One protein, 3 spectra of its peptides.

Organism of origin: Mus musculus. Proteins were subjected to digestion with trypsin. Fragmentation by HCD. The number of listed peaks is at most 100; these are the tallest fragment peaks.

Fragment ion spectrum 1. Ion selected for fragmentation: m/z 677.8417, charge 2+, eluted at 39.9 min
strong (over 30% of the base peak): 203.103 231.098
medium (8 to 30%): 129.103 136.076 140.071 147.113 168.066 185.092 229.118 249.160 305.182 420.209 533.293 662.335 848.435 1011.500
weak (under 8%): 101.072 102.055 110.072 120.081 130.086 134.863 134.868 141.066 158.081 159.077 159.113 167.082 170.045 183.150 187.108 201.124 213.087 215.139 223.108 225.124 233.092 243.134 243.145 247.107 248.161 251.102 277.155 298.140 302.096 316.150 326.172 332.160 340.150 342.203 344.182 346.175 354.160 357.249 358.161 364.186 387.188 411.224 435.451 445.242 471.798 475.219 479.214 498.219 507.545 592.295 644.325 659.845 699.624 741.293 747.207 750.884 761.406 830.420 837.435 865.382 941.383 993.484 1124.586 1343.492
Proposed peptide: TEIYSVELN[+0.9840]GTK
Conf.: 0.99
Peak annotations: 102.06 is immonium E, 129.10 is y(1)-H2O, 130.09 is y(1)-NH3, 136.08 is immonium Y, 141.07 is int. GT-H2O, 147.11 is y(1), 159.08 is int. GT, 159.11 is int. SV-CO, 187.11 is int. SV, 201.12 is int. VE-CO, 203.10 is a(2), 213.09 is b(2)-H2O, 215.14 is int. EI-CO, 223.11 is int. YS-CO, 225.12 is int. EI-H2O, 229.12 is int. VE, 231.10 is b(2), 233.09 is int. YS-H2O, 243.13 is int. EI, 248.16 is y(2), 249.16 is int. IY-CO, 251.10 is int. YS, 277.16 is int. IY, 298.14 is int. SVE-H2O, 305.18 is y(3), 316.15 is int. SVE, 326.17 is b(3)-H2O, 340.15 is int. ELN[+0.9840]-H2O, 342.20 is int. VEL, 344.18 is b(3), 346.18 is int. IYS-H2O, 358.16 is int. ELN[+0.9840], 364.19 is int. IYS, 387.19 is int. LN[+0.9840]GT, 420.21 is y(4), 479.21 is int. YSVE, 533.29 is y(5), 644.33 is y(6)-H2O, 662.34 is y(6), 761.41 is y(7), 830.42 is y(8)-H2O, 848.44 is y(8), 993.48 is y(9)-H2O, 1011.50 is y(9), 1124.59 is y(10)

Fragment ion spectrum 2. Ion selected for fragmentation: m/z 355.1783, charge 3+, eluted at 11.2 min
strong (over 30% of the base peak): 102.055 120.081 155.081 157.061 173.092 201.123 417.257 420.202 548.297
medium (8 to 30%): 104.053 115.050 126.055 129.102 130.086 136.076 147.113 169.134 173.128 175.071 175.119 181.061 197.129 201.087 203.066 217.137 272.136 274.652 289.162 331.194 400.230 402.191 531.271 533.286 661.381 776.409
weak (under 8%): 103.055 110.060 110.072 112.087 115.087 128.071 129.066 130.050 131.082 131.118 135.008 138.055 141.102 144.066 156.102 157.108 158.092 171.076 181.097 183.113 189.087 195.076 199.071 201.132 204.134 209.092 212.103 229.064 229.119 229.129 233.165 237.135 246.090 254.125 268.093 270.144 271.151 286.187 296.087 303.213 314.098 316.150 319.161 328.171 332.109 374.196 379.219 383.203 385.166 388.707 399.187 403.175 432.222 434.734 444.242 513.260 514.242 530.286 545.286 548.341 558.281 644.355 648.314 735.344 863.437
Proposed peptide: AESDIMNRK
Conf.: 0.99
Peak annotations: 102.06 is immonium E, 104.05 is immonium M, 112.09 is immonium R-NH3, 129.10 is y(1)-H2O, 130.09 is y(1)-NH3, 147.11 is y(1), 173.09 is a(2), 201.09 is b(2), 274.65 is y(4)++, 286.19 is y(2)-NH3, 303.21 is y(2), 314.10 is int. ESD-H2O, 316.15 is int. SDI, 331.19 is y(5)++, 332.11 is int. ESD, 388.71 is y(6)++, 400.23 is y(3)-NH3, 402.19 is int. MNR, 417.26 is y(3), 432.22 is y(7)++, 530.29 is y(4)-H2O, 531.27 is y(4)-NH3, 548.30 is y(4), 644.36 is y(5)-NH3, 661.38 is y(5), 776.41 is y(6), 863.44 is y(7)

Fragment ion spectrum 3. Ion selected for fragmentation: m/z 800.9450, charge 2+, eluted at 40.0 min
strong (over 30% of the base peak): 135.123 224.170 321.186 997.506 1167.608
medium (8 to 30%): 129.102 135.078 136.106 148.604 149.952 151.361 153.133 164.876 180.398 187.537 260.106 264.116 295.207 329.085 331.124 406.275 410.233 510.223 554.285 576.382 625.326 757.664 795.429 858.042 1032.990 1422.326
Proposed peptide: K[+6.0201]ADIGIAMGIAGSDAAK[+6.0201]
Conf.: 0.99
Peak annotations: 135.12 is y(1)-H2O, 136.11 is y(1)-NH3, 153.13 is y(1), 224.17 is y(2), 260.11 is int. AMG, 295.21 is y(3), 321.19 is b(3), 331.12 is int. AGSD, 410.23 is y(4), 554.29 is y(6), 625.33 is y(7), 795.43 is y(9), 997.51 is y(11), 1167.61 is y(13)

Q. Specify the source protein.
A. Potassium-transporting ATPase alpha chain 2 (Atp12a, Q9Z1W8).

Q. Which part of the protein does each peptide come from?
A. TEIYSVELNGTK (5-16), KADIGIAMGIAGSDAAK (738-754), AESDIMNRK (838-846).

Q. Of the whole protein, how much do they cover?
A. 4%, that is 38 of 1035 residues.